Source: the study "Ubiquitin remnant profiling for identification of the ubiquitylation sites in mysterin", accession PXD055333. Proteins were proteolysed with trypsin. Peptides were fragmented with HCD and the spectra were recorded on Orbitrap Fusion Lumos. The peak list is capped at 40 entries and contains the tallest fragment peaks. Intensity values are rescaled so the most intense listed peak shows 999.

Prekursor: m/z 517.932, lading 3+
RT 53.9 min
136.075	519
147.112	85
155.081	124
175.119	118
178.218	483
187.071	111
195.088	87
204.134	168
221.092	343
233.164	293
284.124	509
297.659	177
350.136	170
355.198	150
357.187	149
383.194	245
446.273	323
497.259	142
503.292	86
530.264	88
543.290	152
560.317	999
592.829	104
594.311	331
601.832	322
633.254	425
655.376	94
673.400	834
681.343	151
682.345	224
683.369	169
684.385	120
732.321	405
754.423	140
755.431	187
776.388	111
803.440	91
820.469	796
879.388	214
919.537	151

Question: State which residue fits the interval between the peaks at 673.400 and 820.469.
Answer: Spacing 147.069 -> phenylalanine (F), residue mass 147.068.

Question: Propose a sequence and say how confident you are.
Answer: YGEPGEVFINK(gg)GK
Match confidence: confident, 99%
Competing matches: n/a

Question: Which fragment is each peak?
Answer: y4 = 560.317; y5 = 673.400; y6 = 820.469; imm. Y = 136.075; GEP internal = 284.124; b6 = 633.254; b7 = 732.321; b2 = 221.092; y3 = 446.273; y10(2+) = 601.832; PGEV internal = 383.194; b8 = 879.388; b3 = 350.136; y2 = 204.134; y4-NH3 = 543.290; y7 = 919.537; NK(gg) internal = 357.187; PG internal = 155.081; GE internal = 187.071; y10-H2O(2+) = 592.829; y6-NH3 = 803.440; PGEVF internal = 530.264; y1 = 147.112
Apparently also in the isolation window: GHLLYVALSPGQHR, charge 3, m/z 516.62; its peaks: y1 = 175.119; b2 = 195.088; y4 = 497.259; y5 = 594.311; y6 = 681.343; b7 = 754.423